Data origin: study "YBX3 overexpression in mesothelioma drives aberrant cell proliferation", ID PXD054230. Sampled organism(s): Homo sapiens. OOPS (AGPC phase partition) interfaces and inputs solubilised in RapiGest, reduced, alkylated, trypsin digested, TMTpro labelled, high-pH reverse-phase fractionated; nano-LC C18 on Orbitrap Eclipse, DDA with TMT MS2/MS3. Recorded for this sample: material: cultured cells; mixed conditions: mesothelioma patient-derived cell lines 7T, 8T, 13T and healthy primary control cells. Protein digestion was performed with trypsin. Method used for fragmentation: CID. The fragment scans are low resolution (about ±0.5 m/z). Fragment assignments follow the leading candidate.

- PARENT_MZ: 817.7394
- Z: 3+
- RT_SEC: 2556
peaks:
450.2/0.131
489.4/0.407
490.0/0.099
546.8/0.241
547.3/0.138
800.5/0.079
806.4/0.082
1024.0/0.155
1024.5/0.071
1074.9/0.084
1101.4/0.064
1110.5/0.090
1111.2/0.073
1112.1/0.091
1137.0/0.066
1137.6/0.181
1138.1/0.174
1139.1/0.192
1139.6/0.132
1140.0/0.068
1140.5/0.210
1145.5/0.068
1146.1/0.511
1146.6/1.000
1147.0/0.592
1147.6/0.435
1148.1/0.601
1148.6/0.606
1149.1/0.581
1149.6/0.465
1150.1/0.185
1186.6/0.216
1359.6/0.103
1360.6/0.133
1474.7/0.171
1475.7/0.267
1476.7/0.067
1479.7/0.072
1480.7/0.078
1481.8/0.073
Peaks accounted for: 489.4 [y(5)^2 or b(2)-H2O] | 546.8 [y(6)^2] | 1024.0 [y(15)^2] | 1139.1 [b(15)^2] | 1140.5 [b(8)-NH3] | 1359.6 [b(10)] | 1474.7 [b(11)] | 1479.7 [y(10)] | 1480.7 [y(10) iso1]
Likeliest peptide: (+304.21)-TTC(+57.02)MSSQGSDDEQIK(+304.21)R 90%
Modifications: a TMTpro tag on the N-terminus, carbamidomethylation on C3 and a TMTpro tag on K15; Formula: C86[13C]14H169N25[15N]4O37S2; Calculated mass: 2450.2027 Da; Error: -2.6 ppm; Share of listed intensity explained: 18%; Protein: Septin-10 (SEPTIN10, Q9P0V9); Protein's organism: Homo sapiens; Residues whose order the peaks leave open: T2-S6, Q7-D10, E12-K15